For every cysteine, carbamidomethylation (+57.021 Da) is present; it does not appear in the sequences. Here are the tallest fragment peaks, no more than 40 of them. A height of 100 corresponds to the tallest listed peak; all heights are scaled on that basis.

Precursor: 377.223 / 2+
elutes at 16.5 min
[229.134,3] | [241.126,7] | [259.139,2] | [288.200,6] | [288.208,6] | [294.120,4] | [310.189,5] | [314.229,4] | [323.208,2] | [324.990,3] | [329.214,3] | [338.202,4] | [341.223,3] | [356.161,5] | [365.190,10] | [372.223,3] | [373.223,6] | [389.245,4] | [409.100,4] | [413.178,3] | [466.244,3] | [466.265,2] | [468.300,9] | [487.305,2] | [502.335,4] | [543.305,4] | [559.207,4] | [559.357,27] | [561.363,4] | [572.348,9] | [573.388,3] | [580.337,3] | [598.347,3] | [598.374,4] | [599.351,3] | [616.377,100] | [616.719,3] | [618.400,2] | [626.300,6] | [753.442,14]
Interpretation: HGGLLTR [confident]
Modifications: none
Calculated monoisotopic mass: 752.4293 Da
Share of listed intensity explained: 58%
Bond coverage: 4 of 6
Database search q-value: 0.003
Source protein: N-acetyl-gamma-glutamyl-phosphate reductase (argC, B8H555)
Species: Caulobacter vibrioides
Order not shown by the fragments: L5-R7
Ion assignments:
389.25: y3
502.34: y4
559.36: y5
616.38: y6
365.19: b4
259.14: y2-NH3
372.22: y3-NH3
598.37: y6-H2O
599.35: y6-NH3
753.44: p

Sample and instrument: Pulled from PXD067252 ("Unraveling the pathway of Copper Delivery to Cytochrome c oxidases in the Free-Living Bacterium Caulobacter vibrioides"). The sample originates from Caulobacter vibrioides NA1000. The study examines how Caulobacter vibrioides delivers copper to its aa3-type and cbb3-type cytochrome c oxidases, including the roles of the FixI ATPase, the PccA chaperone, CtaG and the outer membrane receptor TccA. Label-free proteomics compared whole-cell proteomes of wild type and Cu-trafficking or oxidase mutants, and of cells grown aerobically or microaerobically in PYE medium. Conditions of this sample: strain: NA1000; material: whole cells. Proteins were subjected to digestion with trypsin. These spectra were measured on timsTOF Pro.